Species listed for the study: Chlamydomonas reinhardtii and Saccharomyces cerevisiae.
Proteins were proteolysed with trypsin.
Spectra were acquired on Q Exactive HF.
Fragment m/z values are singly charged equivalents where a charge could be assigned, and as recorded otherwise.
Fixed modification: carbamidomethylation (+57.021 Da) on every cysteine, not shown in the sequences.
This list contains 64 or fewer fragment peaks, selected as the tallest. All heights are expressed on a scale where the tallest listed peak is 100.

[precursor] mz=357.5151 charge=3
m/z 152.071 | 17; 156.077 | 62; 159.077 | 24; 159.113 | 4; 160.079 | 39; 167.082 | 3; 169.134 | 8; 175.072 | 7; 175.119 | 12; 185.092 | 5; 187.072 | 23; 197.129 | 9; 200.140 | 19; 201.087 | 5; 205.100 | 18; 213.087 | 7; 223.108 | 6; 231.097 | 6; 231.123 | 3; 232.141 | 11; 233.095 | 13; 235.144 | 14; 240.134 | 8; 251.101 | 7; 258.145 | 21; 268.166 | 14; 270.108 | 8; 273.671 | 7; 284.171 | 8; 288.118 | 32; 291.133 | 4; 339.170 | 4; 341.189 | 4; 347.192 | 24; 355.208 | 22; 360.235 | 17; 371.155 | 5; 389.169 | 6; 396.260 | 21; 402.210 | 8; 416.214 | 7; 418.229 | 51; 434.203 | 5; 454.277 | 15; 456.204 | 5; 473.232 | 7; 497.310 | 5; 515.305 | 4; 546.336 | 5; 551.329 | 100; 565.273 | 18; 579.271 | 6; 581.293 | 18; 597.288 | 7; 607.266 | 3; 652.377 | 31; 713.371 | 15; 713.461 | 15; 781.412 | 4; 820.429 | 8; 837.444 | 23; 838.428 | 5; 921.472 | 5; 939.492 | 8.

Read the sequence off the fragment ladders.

The neutral mass of the precursor (m/z 357.5151, 3+) is 1069.523 Da.

y ladder, starting at 19.018 for water plus a proton, read from the C-terminus:
y1 156.077: +137.059 = H
y2 284.171: +128.094 = K
y3 355.208: +71.037 = A
y4 454.277: +99.069 = V
y5 551.329: +97.052 = P
y6 652.377: +101.048 = T
y7 781.412: +129.035 = E
y9 939.492: +158.080 = perhaps A + S, or G + T (order unknown)
Final y -> MH+: 131.04 = M

Reading, N- to C-terminus: M<gap 158.080>ETPVAKH (unresolved stretches are given as masses).

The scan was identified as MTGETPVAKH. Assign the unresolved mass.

158.080: TG, 158.069 by calculation
Whole peptide: calculated 1069.523 Da, measured 1069.523.

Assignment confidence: 99%
Fragment matches:
156.077	y1
205.100	a2
233.095	b2
268.166	PVA internal
270.108	TGE-H2O internal
284.171	y2
288.118	TGE internal
355.208	y3
389.169	TGET internal
396.260	PVAK internal
454.277	y4
551.329	y5
652.377	y6
781.412	y7
820.429	y8-H2O
921.472	y9-H2O
939.492	y9